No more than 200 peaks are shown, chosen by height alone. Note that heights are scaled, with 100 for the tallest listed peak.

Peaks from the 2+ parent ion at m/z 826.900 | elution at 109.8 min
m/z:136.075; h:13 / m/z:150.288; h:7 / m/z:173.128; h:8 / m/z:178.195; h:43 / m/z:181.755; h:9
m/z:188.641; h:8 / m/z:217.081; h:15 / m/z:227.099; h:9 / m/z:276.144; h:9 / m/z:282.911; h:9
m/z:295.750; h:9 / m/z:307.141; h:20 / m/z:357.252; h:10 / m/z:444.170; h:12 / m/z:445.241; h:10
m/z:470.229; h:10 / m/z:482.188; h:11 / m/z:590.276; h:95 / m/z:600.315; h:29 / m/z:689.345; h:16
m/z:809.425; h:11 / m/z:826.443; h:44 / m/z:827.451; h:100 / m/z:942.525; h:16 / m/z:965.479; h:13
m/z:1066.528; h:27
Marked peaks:
| m/z | ion |
|---|---|
| 307.141 | y2 |
| 590.276 | y4 |
| 689.345 | y5 |
| 965.479 | y7 |
| 1066.528 | y8 |
| 217.081 | internal ES |
| 444.170 | internal PWC[Carbamidomethyl] |
| 136.075 | Imm-Y |
Assignment: QESEITYLVPWC[Carbamidomethyl]K
Chance of being right: 90%
Modified residues: carbamidomethylation on C12
Elemental formula: C75H113N17O23S
Monoisotopic mass: 1651.7916 Da
Explained intensity: 38%
Cleavages seen: 5 of 12
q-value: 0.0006
Protein: Protein NipSnap homolog 3A (NIPSNAP3A, Q9UFN0)
Position in protein: 124-136
Observed mass: 1651.785 Da
Residues the ladder does not order: Q1-I5, Y7-L8, P10-W11, C12-K13

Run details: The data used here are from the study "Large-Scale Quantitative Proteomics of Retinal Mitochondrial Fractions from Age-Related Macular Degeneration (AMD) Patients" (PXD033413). The sample material stems from Homo sapiens. Recorded for this sample: material: retinal pigment epithelium, organelle-enriched fraction; clinical group: early AMD (Minnesota Grading System stage 2). The protein sample was treated with trypsin for digestion. Mass spectrometer: Orbitrap Fusion Lumos.